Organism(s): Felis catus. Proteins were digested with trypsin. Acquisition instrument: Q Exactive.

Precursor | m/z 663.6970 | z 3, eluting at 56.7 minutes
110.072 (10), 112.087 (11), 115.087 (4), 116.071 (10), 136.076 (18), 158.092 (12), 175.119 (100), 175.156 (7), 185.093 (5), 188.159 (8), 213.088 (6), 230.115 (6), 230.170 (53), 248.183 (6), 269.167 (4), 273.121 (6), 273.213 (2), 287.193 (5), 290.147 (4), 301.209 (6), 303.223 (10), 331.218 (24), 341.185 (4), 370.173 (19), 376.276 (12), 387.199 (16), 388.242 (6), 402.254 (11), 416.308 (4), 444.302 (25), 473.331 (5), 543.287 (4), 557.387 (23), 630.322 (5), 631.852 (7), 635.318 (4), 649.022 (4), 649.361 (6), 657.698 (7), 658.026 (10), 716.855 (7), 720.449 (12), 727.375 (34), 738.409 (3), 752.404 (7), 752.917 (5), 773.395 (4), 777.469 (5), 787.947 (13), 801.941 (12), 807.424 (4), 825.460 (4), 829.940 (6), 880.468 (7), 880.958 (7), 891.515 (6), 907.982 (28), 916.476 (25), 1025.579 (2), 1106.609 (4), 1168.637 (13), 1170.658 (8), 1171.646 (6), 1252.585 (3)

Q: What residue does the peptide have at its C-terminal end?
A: Residue: arginine (R).

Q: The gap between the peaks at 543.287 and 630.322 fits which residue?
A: The spacing comes out at 87.035. That corresponds to serine (S), residue mass 87.032.

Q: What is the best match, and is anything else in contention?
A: [TMT6plex]-TIIYSNANRPSGVPDR
Posterior probability: 0.99

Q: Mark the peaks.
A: 175.119 = y1, 290.147 = y2, 387.199 = y3, 543.287 = y5, 630.322 = y6, 727.375 = y7, 635.318 = y12^2, 716.855 = y13^2, 773.395 = y14^2, 829.940 = y15^2, 331.218 = b1, 444.302 = b2, 557.387 = b3, 720.449 = b4, 1106.609 = b8, 631.852 = b9^2, 752.404 = b12^2, 801.941 = b13^2, 907.982 = b15^2, 158.092 = y1-NH3, 273.121 = y2-NH3, 370.173 = y3-NH3, 303.223 = a1, 416.308 = a2, 657.698 = precursor-H2O^3, 658.026 = precursor-NH3^3, 185.093 = PS internal, 213.088 = PD internal, 341.185 = PSGV internal, 112.087 = R-NH3 immonium, 136.076 = Y immonium, 230.170 = cleaved tag

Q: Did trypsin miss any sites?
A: Zero.

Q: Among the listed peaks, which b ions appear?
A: b1, b2, b3, b4, b8, b9, b12, b13 and b15.

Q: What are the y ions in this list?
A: y1, y2, y3, y5, y6, y7, y12, y13, y14 and y15.